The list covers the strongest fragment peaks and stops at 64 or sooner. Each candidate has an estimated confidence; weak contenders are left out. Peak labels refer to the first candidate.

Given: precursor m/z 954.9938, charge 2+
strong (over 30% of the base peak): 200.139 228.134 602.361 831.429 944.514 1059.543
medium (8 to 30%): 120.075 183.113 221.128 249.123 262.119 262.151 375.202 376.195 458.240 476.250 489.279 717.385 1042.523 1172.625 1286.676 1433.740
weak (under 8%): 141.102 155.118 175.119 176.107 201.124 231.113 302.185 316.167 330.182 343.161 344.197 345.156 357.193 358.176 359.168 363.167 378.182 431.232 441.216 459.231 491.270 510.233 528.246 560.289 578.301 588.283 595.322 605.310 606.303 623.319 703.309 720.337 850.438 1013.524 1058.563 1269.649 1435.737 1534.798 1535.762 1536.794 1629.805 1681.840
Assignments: 175.12 [y1 +R], 262.15 [y2 +S], 376.20 [y3 +N], 489.28 [y4 +L], 602.36 [y5 +I], 717.39 [y6 +D], 831.43 [y7 +N], 944.51 [y8 +L], 1059.54 [y9 +N[Deamidated]], 1172.63 [y10 +L], 1286.68 [y11 +N], 1433.74 [y12 +F], 1534.80 [y13 +T], 1681.84 [y14 +F], 228.13 [b2 +NI], 375.20 [b3 +F], 476.25 [b4 +T], 623.32 [b5 +F], 850.44 [b7 +NL], 359.17 [y3-NH3], 1042.52 [y9-NH3], 578.30 [y10-NH3²⁺], 1269.65 [y11-NH3], 357.19 [b3-H2O], 358.18 [b3-NH3], 458.24 [b4-H2O], 605.31 [b5-H2O], 720.34 [b6-NH3], 200.14 [a2], 595.32 [a5], 221.13 [internal FT-CO], 231.11 [internal FT-H2O], 249.12 [internal FT], 262.12 [internal FN], 343.16 [internal NLN[Deamidated]], 345.16 [internal TFN-H2O], 363.17 [internal TFN], 510.23 [internal FTFN]
Sequence: NIFTFNLN[Deamidated]LNDILNSR - low; or NIFTFNLN[Deamidated]LNDIINSR - low

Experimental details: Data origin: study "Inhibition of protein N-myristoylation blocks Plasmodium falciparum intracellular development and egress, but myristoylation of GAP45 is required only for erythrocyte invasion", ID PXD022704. The analysed material came from Plasmodium falciparum 3D7. The sample: strain: 3D7; material: schizont-stage parasites (saponin-lysed infected erythrocytes); treatment: vehicle (DMSO); time: 11 hours labelling, 34 to 45 hours post-invasion; medium: RPMI 1640 with Albumax II; extract: YnMyr-labelled proteins, neutravidin enriched. The sample was digested using trypsin. Spectrometer: Q Exactive.